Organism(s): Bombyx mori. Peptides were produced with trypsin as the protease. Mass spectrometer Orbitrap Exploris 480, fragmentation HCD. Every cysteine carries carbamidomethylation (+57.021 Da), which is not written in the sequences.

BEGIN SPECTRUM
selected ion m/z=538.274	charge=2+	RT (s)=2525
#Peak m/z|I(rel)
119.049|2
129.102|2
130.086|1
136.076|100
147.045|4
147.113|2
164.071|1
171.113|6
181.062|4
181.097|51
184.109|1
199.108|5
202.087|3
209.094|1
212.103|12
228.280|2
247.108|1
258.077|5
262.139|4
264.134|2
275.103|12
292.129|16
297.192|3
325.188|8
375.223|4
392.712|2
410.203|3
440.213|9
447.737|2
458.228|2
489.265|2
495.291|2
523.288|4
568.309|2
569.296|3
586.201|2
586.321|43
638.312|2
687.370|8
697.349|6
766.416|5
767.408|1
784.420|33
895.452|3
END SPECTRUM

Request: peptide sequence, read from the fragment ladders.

The neutral mass of the precursor (m/z 538.274, 2+) is 1074.533 Da.

The y ladder begins at 19.018 (water plus a proton) and is read from the C-terminus:
y1 147.113: +128.095 = K
y2 262.139: +115.026 = D
y3 375.223: +113.084 = L/I
y4 489.265: +114.042 = N
y5 586.321: +97.056 = P
y6 687.370: +101.049 = T
y7 784.420: +97.050 = P
From the last y ion up to MH+: 291.12 = a gap that may be Q + Y (this step gives no order)

These steps get as far as <gap 291.12>PTPNLDK, leaving the gaps open. Each L may be isoleucine.

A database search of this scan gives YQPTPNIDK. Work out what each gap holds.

The gap of 291.12 is YQ, calculated 291.122.
The whole peptide comes to 1074.535 Da, against 1074.533 measured.

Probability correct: 99%
Interpreted peaks: 147.113 y1, 262.139 y2, 375.223 y3, 489.265 y4, 586.321 y5, 687.370 y6, 784.420 y7, 392.712 y7++, 292.129 b2, 129.102 y1-H2O, 130.086 y1-NH3, 568.309 y5-H2O, 569.296 y5-NH3, 766.416 y7-H2O, 895.452 y8-NH3, 447.737 y8-H2O++, 275.103 b2-NH3, 264.134 a2, 171.113 int(PT-CO), 181.097 int(PT-H2O), 184.109 int(PN-CO), 199.108 int(PT), 212.103 int(PN), 325.188 int(PNI), 410.203 int(PTPN), 440.213 int(PNID), 523.288 int(PTPNI), 638.312 int(PTPNID), 136.076 imm. Y